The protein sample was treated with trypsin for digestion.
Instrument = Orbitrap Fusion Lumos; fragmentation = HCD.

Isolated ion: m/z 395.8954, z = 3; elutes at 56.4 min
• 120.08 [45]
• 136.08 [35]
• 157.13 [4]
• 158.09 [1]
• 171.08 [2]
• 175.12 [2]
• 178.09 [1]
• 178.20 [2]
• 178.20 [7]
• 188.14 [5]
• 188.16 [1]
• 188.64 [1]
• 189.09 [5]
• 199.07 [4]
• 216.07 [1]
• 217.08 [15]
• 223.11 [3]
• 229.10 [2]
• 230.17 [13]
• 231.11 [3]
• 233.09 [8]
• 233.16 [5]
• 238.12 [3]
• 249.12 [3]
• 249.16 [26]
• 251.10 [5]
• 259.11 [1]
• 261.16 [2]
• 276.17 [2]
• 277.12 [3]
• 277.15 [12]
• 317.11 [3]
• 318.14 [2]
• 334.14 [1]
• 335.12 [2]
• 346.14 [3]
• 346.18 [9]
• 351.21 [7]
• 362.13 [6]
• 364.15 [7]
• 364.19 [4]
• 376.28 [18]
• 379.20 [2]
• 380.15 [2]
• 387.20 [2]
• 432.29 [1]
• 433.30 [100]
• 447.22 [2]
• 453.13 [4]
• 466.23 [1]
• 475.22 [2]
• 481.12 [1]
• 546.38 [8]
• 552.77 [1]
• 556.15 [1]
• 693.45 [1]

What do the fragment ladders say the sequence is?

The precursor, m/z 395.8954 with charge state 3+, has neutral mass 1184.664 Da.

y series, read from the C-terminus, starting from water plus a proton (19.018):
y1 376.28: +357.26 = K(+229.16)
y2 433.30: +57.02 = G
y3 546.38: +113.08 = L/I
y4 693.45: +147.07 = F
Difference between MH+ and the last y ion: 492.22 = a gap of unknown composition

The b series goes from the N-terminus, and its starting value is a proton (1.007):
b2 277.15: +276.14 = possibly L/I + Y
b3 364.19: +87.04 = S

Given the precursor mass, the b ion at 364.19 and the y ion at 693.45 break bonds that are 129.04 apart: E

So far the sequence reads [276.14 Da]SEFLGK(tmt), with masses in place of the unread parts. I and L are not distinguished.

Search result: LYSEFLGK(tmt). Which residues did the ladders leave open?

LY weighs 276.147, for the gap of 276.14.
Whole peptide: calculated 1184.664 Da, measured 1184.664.

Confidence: secure
Fragment matches:
- 120.08: imm(F)
- 136.08: imm(Y)
- 188.64: y1²⁺
- 189.09: int SE-CO
- 199.07: int SE-H2O
- 217.08: int SE
- 223.11: int YS-CO
- 230.17: whole tag
- 233.09: int YS-H2O
- 233.16: int FL-CO
- 249.12: int EF-CO
- 249.16: a2
- 251.10: int YS
- 259.11: int EF-H2O
- 261.16: int FL
- 277.12: int EF
- 277.15: b2
- 346.14: int SEF-H2O
- 346.18: b3-H2O
- 362.13: int YSE-H2O
- 364.15: int SEF
- 364.19: b3
- 376.28: y1
- 380.15: int YSE
- 433.30: y2
- 447.22: int EFLG
- 475.22: b4-H2O
- 546.38: y3
- 693.45: y4